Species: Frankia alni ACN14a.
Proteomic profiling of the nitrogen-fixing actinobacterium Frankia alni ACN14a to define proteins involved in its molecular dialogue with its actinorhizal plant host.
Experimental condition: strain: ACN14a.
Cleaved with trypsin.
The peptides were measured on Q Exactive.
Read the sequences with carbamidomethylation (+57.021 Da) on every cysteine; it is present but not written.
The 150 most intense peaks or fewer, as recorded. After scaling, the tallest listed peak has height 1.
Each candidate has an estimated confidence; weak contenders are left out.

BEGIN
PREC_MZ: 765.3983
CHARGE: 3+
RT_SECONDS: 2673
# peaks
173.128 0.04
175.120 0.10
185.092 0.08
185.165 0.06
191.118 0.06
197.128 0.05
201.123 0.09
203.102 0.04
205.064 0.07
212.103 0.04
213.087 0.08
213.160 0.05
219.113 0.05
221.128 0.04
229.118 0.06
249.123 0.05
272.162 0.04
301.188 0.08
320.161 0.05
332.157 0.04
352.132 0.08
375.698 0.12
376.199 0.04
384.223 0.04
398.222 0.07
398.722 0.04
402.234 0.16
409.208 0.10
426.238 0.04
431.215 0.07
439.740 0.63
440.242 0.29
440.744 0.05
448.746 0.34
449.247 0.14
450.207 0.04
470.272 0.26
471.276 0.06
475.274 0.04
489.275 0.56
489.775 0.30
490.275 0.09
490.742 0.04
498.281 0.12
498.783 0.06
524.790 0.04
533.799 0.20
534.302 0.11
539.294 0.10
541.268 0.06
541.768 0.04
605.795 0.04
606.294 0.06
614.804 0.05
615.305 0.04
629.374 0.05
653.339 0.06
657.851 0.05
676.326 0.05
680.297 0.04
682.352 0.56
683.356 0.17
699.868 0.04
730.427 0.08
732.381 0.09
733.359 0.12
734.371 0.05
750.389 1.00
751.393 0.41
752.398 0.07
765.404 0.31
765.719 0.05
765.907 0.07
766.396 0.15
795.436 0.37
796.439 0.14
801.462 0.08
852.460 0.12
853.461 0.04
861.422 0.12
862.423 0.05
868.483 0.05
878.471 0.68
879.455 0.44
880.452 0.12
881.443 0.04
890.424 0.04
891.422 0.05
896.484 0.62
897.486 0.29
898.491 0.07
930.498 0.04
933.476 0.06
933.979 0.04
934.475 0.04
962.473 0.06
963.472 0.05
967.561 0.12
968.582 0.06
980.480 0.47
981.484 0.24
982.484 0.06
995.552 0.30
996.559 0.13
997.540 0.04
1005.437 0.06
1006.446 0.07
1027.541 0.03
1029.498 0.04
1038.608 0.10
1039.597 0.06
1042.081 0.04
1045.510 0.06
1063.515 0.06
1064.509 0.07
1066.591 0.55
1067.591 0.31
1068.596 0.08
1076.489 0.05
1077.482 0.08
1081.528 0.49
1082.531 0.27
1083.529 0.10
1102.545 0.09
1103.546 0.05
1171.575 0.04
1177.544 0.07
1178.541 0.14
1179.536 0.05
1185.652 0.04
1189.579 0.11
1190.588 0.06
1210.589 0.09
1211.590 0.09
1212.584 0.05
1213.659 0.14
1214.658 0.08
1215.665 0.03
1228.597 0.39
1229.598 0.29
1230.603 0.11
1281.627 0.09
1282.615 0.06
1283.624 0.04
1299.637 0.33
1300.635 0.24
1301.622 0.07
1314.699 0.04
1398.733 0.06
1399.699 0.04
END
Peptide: REALPDLTVAFTTEPNHTGPK
Assignment confidence: confident, 99%
PTMs: none
Molecular formula: C101H160N28O33
Calculated mass: 2293.1703 Da
Backbone bonds with an ion: 13 of 20
Source protein: Oxidoreductase,alpha subunit (FRAAL1051, Q0RRU9)
Observed mass: 2293.173 Da
Residues whose order the peaks leave open: R1-L4, P5-D6, T13-E14, G19-K21
Marked peaks:
m/z 173.13: TV-CO internal
m/z 185.09: PD-CO internal
m/z 191.12: AF-CO internal
m/z 201.12: TV internal
m/z 203.10: TT internal
m/z 212.10: PN internal
m/z 213.09: PD internal
m/z 219.11: AF internal
m/z 221.13: FT-CO internal
m/z 229.12: DL internal
m/z 249.12: FT internal
m/z 272.16: TVA internal
m/z 301.19: y3+
m/z 320.16: AFT internal
m/z 375.70: y7++
m/z 376.20: y7++ iso1
m/z 384.22: y4-H2O+
m/z 398.22: b7++
m/z 398.72: b7++ iso1
m/z 402.23: y4+
m/z 431.22: y8-H2O++
m/z 439.74: b8-H2O++
m/z 440.24: b8-H2O++ iso1
m/z 440.74: b8-H2O++ iso2
m/z 448.75: b8++
m/z 449.25: b8++ iso1
m/z 450.21: PNHT internal
m/z 470.27: b4+
m/z 471.28: b4+ iso1
m/z 489.28: b9-H2O++
m/z 489.78: b9-H2O++ iso1
m/z 490.28: b9-H2O++ iso2
m/z 490.74: y9++
m/z 498.28: b9++
m/z 498.78: b9++ iso1
m/z 524.79: b10-H2O++
m/z 533.80: b10++
m/z 534.30: b10++ iso1
m/z 539.29: y5+
m/z 541.27: y10++
m/z 541.77: y10++ iso1
m/z 605.80: y11-H2O++
m/z 606.29: y11-NH3++
m/z 614.80: y11++
m/z 615.31: y11++ iso1
m/z 653.34: y6+
m/z 657.85: b12++
m/z 682.35: b6+
m/z 683.36: b6+ iso1
m/z 699.87: b13-NH3++
m/z 732.38: y7-H2O+
m/z 733.36: y7-NH3+
m/z 750.39: y7+
m/z 751.39: y7+ iso1
m/z 752.40: y7+ iso2
m/z 795.44: b7+
m/z 796.44: b7+ iso1
m/z 861.42: y8-H2O+
m/z 862.42: y8-H2O+ iso1
m/z 868.48: a8+
m/z 878.47: b8-H2O+
m/z 879.46: b8-NH3+
m/z 880.45: b8-NH3+ iso1
m/z 896.48: b8+
m/z 897.49: b8+ iso1
m/z 898.49: b8+ iso2
m/z 962.47: y9-H2O+
m/z 963.47: y9-H2O+ iso1
m/z 967.56: a9+
m/z 980.48: y9+
m/z 981.48: y9+ iso1
m/z 982.48: y9+ iso2
m/z 995.55: b9+
m/z 996.56: b9+ iso1
m/z 1063.52: y10-H2O+
m/z 1064.51: y10-NH3+
m/z 1066.59: b10+
m/z 1067.59: b10+ iso1
m/z 1068.60: b10+ iso2
m/z 1081.53: y10+
m/z 1082.53: y10+ iso1
m/z 1083.53: y10+ iso2
m/z 1210.59: y11-H2O+
m/z 1211.59: y11-H2O+ iso1
m/z 1212.58: y11-H2O+ iso2
m/z 1213.66: b11+
m/z 1214.66: b11+ iso1
m/z 1215.67: b11+ iso2
m/z 1228.60: y11+
m/z 1229.60: y11+ iso1
m/z 1230.60: y11+ iso2
m/z 1281.63: y12-H2O+
m/z 1299.64: y12+
m/z 1300.64: y12+ iso1
m/z 1314.70: b12+
m/z 1398.73: b13-NH3+